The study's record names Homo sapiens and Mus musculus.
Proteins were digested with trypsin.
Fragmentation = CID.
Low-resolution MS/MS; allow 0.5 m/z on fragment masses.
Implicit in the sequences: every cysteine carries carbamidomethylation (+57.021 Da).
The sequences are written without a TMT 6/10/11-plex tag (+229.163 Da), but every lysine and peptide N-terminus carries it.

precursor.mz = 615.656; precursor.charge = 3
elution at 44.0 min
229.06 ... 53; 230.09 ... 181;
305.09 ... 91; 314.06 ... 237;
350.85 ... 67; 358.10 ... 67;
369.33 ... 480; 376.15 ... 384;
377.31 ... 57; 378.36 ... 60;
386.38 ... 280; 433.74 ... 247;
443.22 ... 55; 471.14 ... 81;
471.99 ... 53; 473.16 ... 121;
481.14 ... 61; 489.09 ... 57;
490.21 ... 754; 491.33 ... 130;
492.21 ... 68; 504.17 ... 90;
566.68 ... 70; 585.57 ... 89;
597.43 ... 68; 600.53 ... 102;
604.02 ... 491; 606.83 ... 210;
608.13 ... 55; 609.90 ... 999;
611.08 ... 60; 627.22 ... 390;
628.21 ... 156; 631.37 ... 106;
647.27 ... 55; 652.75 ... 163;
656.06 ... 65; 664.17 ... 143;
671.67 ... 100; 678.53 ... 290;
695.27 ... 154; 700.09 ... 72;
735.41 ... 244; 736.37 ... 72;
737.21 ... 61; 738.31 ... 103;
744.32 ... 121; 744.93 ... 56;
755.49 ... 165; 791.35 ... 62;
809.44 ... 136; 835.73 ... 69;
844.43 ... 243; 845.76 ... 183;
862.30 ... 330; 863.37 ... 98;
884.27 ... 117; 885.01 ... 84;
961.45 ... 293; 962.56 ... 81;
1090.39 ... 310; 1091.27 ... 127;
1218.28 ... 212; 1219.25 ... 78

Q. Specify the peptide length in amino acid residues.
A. A total of 11 residues.

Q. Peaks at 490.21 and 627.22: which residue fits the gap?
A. The gap comes to 137.01. The residue that fits is histidine (H), residue mass 137.06.

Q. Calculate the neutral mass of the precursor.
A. First m/z − 1.00728, then × 3: 1843.946 Da.

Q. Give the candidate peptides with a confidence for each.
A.
1. QLCCAVEQHNK (confidence 0.99)

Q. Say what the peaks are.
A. 314.06 is y3^2+, 358.10 is b1, 376.15 is y1, 377.31 is y1 isotope, 378.36 is y4^2+, 433.74 is y5-H2O^2+, 443.22 is a2, 471.14 is b2, 473.16 is y2-NH3, 481.14 is b6^2+, 490.21 is y2, 491.33 is y2 isotope, 627.22 is y3, 628.21 is y3 isotope, 631.37 is b3, 735.41 is b10^2+ or y10-H2O^2+, 738.31 is y4-NH3, 744.32 is y10^2+, 791.35 is b4, 862.30 is b5, 863.37 is b5 isotope, 884.27 is y5, 961.45 is b6, 962.56 is b6 isotope, 1090.39 is b7, 1091.27 is b7 isotope

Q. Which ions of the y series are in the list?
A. y1, y2, y3, y4, y5 and y10.